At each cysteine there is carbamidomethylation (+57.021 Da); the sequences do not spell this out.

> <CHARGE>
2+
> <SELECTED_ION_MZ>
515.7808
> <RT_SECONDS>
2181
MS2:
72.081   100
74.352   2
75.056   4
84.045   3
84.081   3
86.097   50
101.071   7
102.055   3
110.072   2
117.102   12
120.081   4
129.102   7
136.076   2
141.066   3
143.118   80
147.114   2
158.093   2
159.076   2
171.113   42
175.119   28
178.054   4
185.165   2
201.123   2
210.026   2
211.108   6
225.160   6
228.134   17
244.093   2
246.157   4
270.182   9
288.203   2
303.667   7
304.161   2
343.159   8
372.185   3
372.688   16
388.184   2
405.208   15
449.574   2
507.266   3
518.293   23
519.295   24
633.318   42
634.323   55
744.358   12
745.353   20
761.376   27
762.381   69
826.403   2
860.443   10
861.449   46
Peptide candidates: {"GIVQDITER": "near certain"}
Molecular formula: C43H75N13O16 | Calculated mass: 1029.5455 Da | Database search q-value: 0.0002 | Neutral mass: 1029.547 Da
Peak assignments:
| m/z | ion |
|---|---|
| 72.081 | imm. V |
| 143.118 | a(2) |
| 86.097 | imm. L/I |
| 633.318 | y(5) |
| 171.113 | b(2) |
| 175.119 | y(1) |
| 761.376 | y(6) |
| 518.293 | y(4) |
| 228.134 | int(VQ) |
| 405.208 | y(3) |
| 744.358 | y(6)-NH3 |
| 860.443 | y(7) |
| 270.182 | b(3) |
| 343.159 | int(VQD) |
| 101.071 | imm. Q |
| 372.185 | y(6)-H2O^2 |
| 102.055 | imm. E |
| 507.266 | precursor-NH3^2 |
| 84.045 | imm. E-H2O |
| 388.184 | y(3)-NH3 |
| 304.161 | y(2) |
| 158.093 | y(1)-NH3 |
| 244.093 | int(QD) |

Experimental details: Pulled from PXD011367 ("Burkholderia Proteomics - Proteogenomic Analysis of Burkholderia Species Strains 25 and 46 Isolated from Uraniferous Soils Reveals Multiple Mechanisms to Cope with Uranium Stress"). The sample originates from Burkholderia sp. H5.7(2011). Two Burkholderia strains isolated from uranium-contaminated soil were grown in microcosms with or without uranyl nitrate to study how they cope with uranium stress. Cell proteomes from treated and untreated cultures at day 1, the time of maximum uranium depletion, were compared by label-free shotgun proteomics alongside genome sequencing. Sample details: strain: SRS-46; genome: SAMN08567954; material: cells; treatment: uranyl nitrate; dose: 1000 µM uranium; time: 1 day; medium: 4 M medium with 0.04% yeast extract. Digestion of the proteins employed trypsin. Acquired on Q Exactive.